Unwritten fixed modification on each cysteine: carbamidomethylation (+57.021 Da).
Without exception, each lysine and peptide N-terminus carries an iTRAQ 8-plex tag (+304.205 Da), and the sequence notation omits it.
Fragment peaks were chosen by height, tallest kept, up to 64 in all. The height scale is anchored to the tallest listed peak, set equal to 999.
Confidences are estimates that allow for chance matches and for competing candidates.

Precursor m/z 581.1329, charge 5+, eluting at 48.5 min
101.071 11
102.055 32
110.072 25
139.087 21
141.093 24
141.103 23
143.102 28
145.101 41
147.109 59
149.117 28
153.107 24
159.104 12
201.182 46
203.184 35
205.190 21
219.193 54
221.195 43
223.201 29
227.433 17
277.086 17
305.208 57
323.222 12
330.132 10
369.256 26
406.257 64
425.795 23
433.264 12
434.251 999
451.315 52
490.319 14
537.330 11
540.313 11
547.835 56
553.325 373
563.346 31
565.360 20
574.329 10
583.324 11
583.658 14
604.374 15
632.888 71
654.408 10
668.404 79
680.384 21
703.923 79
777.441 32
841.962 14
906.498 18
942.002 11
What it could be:
#1 KIEDLGAAM(ox)EEALILDNK 0.99
Precursor error: -0.5 ppm; Bond coverage: 14 of 17; Order not fixed by the main ion series: E11-A12
Assignments:
101.071 11 n/a
102.055 32 immonium E
110.072 25 n/a
139.087 21 n/a
141.093 24 n/a
141.103 23 n/a
143.102 28 n/a
145.101 41 n/a
147.109 59 n/a
149.117 28 n/a
153.107 24 n/a
159.104 12 n/a
201.182 46 n/a
203.184 35 n/a
205.190 21 n/a
219.193 54 n/a
221.195 43 n/a
223.201 29 n/a
227.433 17 n/a
277.086 17 n/a
305.208 57 n/a
323.222 12 n/a
330.132 10 n/a
369.256 26 b1++
406.257 64 n/a
425.795 23 b2++
433.264 12 n/a
434.251 999 n/a
451.315 52 y1+
490.319 14 b3++
537.330 11 y7-NH3++
540.313 11 n/a
547.835 56 b4++
553.325 373 n/a
563.346 31 n/a
565.360 20 y2+
574.329 10 n/a
583.324 11 n/a
583.658 14 n/a
604.374 15 b5++
632.888 71 b6++
654.408 10 n/a
668.404 79 b7++
680.384 21 y3+
703.923 79 b8++
777.441 32 b9++
841.962 14 b10++
906.498 18 n/a
942.002 11 b12++

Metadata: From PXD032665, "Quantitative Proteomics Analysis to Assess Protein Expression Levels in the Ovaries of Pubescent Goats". The analysed material came from Capra hircus. Experimental condition: strain: Anhui white goat; material: ovary; itraq mix: prepubertal and pubertal ovaries. Protease for the digest: trypsin. Note that the instrument was Q Exactive HF.